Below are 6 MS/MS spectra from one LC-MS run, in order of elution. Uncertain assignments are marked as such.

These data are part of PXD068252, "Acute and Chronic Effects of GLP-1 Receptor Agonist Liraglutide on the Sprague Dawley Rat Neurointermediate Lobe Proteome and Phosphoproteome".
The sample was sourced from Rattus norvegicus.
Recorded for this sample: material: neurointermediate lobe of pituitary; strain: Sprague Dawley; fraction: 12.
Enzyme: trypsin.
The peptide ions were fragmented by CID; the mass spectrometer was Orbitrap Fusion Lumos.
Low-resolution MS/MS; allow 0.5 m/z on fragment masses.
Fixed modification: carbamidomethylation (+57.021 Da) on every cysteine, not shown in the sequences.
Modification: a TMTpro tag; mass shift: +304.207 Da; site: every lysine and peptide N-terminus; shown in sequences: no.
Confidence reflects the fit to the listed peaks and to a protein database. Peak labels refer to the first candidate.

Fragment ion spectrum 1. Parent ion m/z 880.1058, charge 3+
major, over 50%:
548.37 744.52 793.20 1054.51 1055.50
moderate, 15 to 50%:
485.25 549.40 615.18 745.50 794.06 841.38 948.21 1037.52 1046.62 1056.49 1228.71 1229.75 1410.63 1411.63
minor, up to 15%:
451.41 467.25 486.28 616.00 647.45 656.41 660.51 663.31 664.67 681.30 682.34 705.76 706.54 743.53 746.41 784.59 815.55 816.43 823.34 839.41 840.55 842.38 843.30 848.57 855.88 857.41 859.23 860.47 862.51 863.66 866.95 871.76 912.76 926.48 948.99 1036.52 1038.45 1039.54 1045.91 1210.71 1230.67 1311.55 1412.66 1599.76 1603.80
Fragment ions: 451.41 = y1, 548.37 = y2, 549.40 = y2 isotope, 615.18 = y10^2+, 647.45 = y3, 664.67 = y11^2+, 705.76 = b10^2+, 744.52 = y4, 745.50 = y4 isotope, 793.20 = y13^2+, 815.55 = y5, 839.41 = b4, 840.55 = b4 isotope, 926.48 = b5, 948.21 = b16^2+, 1036.52 = b7-18, 1045.91 = b18^2+, 1054.51 = b7, 1055.50 = b7 isotope, 1210.71 = y10-18, 1228.71 = y10, 1229.75 = y10 isotope, 1311.55 = b9, 1410.63 = b10
Putative peptide: M(ox)EEESGAPCVPSGN(deam)GAPVPK
Confidence: good
Lower-ranked matches: none found
Modified residues: oxidation on M1 and deamidation on N14
Formula: C99[13C]14H182N24[15N]4O39S2
Mass error: +1.7 ppm
Share of listed intensity explained: 64%
Protein: Heterogeneous nuclear ribonucleoprotein M (Hnrnpm, Q62826)
Taxon: Rattus norvegicus

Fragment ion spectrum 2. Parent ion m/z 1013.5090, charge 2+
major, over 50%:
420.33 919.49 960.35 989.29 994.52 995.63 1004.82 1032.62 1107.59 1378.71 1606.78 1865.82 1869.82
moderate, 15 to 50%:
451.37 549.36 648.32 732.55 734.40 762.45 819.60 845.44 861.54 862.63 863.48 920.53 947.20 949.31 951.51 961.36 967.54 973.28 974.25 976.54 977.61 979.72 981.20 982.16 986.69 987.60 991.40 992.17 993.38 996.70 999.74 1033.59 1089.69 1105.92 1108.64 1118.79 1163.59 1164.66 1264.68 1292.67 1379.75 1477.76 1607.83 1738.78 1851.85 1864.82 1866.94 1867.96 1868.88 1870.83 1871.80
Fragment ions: 420.33 = b1, 451.37 = y8-18^2+, 549.36 = b2, 648.32 = b3, 734.40 = y6, 762.45 = b4, 845.44 = b5-18 or y7-17, 862.63 = y7, 863.48 = b5, 919.49 = y8, 920.53 = y8 isotope, 976.54 = b6-18, 977.61 = b6-18 isotope, 994.52 = b6, 1004.82 = prec-18^2+, 1032.62 = y9, 1033.59 = y9 isotope, 1089.69 = b7-18, 1107.59 = b7, 1108.64 = b7 isotope, 1163.59 = y10, 1264.68 = y11, 1292.67 = b9, 1378.71 = y12, 1477.76 = y13, 1606.78 = y14, 1607.83 = y14 isotope, 1738.78 = b13, 1851.85 = b14
Putative peptide: N(deam)EVNTMLGQSTEELR
Confidence: firm
Lower-ranked matches: none found
Modified residues: deamidation on N1
Formula: C77[13C]7H141N21[15N]2O32S
Mass error: +1.2 ppm
Share of listed intensity explained: 51%

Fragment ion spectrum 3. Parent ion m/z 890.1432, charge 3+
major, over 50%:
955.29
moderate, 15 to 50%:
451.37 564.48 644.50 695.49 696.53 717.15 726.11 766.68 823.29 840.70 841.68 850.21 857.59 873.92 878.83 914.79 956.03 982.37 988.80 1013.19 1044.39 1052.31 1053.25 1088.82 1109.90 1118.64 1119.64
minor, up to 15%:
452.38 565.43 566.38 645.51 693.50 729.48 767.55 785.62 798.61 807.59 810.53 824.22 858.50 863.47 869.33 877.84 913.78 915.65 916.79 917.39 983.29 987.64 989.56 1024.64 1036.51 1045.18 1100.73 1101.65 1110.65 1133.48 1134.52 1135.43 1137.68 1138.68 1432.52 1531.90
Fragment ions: 451.37 = y1, 452.38 = y1 isotope, 564.48 = y2, 565.43 = y2 isotope, 693.50 = y3, 717.15 = b10^2+, 766.68 = b11^2+, 823.29 = b12^2+, 988.80 = b15^2+, 1024.64 = y6, 1100.73 = b17-18^2+ or b7-18, 1109.90 = b17^2+, 1118.64 = b7, 1119.64 = b7 isotope, 1133.48 = y17^2+, 1137.68 = y7, 1138.68 = y7 isotope, 1531.90 = b11
Putative peptide: VENQEN(deam)VSNLVIDDTELK
Confidence: tentative
Lower-ranked matches: VEN(deam)QENVSNLVIDDTELK (speculative); VENQENVSN(deam)LVIDDTELK (speculative)
Protein: Adenylyl cyclase-associated protein 1 (Cap1, Q08163)
Taxon: Rattus norvegicus

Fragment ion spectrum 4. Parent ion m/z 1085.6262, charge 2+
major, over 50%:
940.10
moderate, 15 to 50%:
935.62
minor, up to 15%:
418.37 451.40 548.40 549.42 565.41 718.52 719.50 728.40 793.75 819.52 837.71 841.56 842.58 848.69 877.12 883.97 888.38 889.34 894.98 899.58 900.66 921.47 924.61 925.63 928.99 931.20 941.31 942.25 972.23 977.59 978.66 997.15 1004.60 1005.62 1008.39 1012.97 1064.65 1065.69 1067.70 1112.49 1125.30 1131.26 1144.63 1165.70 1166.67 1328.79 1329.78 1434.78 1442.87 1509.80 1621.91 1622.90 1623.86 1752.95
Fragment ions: 548.40 = y2, 549.42 = y2 isotope, 728.40 = b3, 841.56 = b4, 1004.60 = b5
Putative peptide: LFYIYTSGTTGLPK as its M+1 isotope
Confidence: good
Lower-ranked matches: none found
Modified residues: only the fixed ones
Formula: C91[13C]14H163N17[15N]4O27
Share of listed intensity explained: 8%

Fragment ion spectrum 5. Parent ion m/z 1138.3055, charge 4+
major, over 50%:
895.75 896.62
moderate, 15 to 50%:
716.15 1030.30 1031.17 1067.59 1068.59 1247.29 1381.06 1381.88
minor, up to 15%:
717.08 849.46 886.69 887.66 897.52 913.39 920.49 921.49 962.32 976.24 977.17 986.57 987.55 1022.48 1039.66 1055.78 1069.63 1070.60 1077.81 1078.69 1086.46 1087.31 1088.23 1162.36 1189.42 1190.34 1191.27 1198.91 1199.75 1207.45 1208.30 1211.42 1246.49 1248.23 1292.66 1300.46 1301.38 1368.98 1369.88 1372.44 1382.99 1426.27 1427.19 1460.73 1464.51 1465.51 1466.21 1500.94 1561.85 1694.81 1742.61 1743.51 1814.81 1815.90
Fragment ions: 716.15 = y13^2+, 849.46 = b6, 895.75 = y16^2+, 920.49 = b7, 921.49 = b7 isotope, 986.57 = y9, 987.55 = y9 isotope, 1030.30 = y19^2+, 1067.59 = b8, 1246.49 = b19^2+, 1292.66 = b10, 1368.98 = y24^2+, 1426.27 = y25^2+
Putative peptide: SNTGGQAFPQCVFDHWQILPGDPFDNSSRPSQVVAETR as its M+1 isotope
Confidence: fair
Lower-ranked matches: none found

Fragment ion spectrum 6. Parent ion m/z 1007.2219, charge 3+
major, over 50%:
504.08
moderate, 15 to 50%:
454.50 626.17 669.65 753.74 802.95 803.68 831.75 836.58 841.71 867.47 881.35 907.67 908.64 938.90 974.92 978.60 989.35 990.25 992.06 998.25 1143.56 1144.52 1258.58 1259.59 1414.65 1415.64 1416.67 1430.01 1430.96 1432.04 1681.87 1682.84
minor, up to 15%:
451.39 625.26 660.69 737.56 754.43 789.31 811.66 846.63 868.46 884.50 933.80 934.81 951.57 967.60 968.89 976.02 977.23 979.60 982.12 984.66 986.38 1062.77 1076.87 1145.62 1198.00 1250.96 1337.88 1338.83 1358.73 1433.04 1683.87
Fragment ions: 454.50 = b3^2+, 504.08 = b4^2+, 625.26 = y5, 626.17 = b6^2+, 669.65 = b7^2+, 737.56 = b1, 753.74 = b9^2+, 754.43 = y6, 802.95 = b10^2+, 831.75 = b11^2+, 836.58 = b2, 841.71 = y15^2+, 867.47 = y7, 868.46 = y7 isotope, 881.35 = b12^2+, 907.67 = b3, 908.64 = b3 isotope, 938.90 = b13^2+, 1076.87 = b15^2+, 1143.56 = y9, 1144.52 = y9 isotope, 1198.00 = b17^2+, 1250.96 = b6, 1258.58 = y10, 1259.59 = y10 isotope, 1337.88 = b7, 1338.83 = b7 isotope, 1358.73 = b20^2+, 1414.65 = y12, 1415.64 = y12 isotope, 1681.87 = y15, 1682.84 = y15 isotope
Putative peptide: KVAVPFSPAVGVDFELESFSER as its M+1 isotope
Confidence: firm
Lower-ranked matches: none found
Modified residues: only the fixed ones
Formula: C127[13C]14H218N28[15N]4O40
Share of listed intensity explained: 62%
Protein: Carboxypeptidase E (Cpe, P15087)
Taxon: Rattus norvegicus